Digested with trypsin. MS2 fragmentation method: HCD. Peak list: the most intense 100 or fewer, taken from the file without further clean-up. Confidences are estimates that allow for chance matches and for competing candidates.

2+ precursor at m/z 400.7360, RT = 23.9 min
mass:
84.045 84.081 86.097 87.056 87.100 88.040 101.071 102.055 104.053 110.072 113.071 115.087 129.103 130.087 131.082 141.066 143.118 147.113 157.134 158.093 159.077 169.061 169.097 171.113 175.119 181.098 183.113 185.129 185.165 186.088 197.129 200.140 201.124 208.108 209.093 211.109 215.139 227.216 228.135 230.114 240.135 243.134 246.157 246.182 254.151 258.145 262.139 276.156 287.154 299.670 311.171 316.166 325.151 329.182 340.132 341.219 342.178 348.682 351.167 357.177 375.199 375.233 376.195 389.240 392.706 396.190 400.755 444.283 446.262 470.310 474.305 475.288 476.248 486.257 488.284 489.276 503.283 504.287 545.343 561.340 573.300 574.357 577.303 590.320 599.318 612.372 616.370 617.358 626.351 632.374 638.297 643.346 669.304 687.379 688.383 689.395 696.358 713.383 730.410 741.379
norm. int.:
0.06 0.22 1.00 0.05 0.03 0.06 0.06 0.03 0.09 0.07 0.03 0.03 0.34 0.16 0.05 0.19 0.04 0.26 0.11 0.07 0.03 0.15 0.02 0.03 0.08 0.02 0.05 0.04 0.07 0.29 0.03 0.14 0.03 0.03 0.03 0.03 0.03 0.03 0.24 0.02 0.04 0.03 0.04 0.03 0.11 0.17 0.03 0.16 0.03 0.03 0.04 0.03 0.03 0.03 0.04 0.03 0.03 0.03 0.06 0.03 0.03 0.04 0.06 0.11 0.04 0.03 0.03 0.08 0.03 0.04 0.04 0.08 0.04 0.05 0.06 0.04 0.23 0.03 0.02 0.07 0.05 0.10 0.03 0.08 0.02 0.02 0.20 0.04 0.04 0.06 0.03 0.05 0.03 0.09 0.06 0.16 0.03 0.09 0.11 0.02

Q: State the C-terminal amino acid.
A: R, that is, arginine.

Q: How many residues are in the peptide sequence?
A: Residues: 7.

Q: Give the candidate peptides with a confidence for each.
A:
  IAQIEAR, probability 90%

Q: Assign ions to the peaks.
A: 84.045 [imm E-H2O], 86.097 [imm L/I], 87.100 [imm L/I iso1], 101.071 [imm Q], 102.055 [imm E], 157.134 [a2], 158.093 [y1-NH3], 175.119 [y1], 185.129 [b2], 246.157 [y2], 299.670 [y5-H2O²⁺], 375.199 [y3], 488.284 [y4], 599.318 [y5-NH3], 626.351 [b6], 687.379 [y6], 688.383 [y6 iso1]